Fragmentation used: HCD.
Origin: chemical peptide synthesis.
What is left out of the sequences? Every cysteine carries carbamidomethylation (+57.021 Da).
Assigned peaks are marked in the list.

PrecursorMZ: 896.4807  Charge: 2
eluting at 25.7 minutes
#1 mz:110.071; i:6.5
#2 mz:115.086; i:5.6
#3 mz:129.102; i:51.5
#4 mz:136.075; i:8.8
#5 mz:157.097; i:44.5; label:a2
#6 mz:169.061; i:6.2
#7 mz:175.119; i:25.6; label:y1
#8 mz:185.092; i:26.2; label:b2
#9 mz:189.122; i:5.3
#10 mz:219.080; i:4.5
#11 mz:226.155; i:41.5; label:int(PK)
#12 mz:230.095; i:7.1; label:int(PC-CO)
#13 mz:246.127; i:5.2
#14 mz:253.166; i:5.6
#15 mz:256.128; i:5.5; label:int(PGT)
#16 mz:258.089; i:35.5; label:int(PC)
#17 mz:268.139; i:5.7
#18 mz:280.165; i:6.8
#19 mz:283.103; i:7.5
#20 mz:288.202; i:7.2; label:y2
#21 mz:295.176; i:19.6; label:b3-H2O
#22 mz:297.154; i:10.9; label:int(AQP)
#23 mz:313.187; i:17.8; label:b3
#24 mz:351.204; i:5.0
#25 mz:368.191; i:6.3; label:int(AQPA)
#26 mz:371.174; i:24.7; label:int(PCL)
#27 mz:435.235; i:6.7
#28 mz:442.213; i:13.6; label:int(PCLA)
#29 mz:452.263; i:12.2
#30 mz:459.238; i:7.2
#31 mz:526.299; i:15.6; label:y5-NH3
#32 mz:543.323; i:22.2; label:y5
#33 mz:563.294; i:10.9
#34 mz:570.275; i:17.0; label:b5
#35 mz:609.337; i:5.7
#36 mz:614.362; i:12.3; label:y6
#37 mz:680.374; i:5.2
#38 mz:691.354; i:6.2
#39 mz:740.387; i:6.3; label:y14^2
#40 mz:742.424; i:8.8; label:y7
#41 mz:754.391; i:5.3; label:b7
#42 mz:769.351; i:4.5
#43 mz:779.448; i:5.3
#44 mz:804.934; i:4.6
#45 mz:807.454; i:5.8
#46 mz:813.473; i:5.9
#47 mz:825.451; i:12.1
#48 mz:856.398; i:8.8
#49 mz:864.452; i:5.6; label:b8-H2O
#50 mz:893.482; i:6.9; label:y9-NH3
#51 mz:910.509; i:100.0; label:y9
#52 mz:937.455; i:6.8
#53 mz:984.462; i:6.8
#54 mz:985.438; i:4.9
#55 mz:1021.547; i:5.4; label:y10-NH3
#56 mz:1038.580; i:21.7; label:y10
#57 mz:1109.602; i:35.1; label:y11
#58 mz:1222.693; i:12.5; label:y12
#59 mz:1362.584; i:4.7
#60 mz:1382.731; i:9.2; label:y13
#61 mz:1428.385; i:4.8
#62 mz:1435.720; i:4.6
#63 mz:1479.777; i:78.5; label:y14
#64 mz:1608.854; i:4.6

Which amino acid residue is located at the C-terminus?
Arginine (R)

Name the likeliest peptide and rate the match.
  SPKPCLAQPAQAPGTLR (high, 99%)

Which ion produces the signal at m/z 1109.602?
That's y11 at m/z 1109.602, in other words the last 11 residues (AQPAQAPGTLR), charge 1+.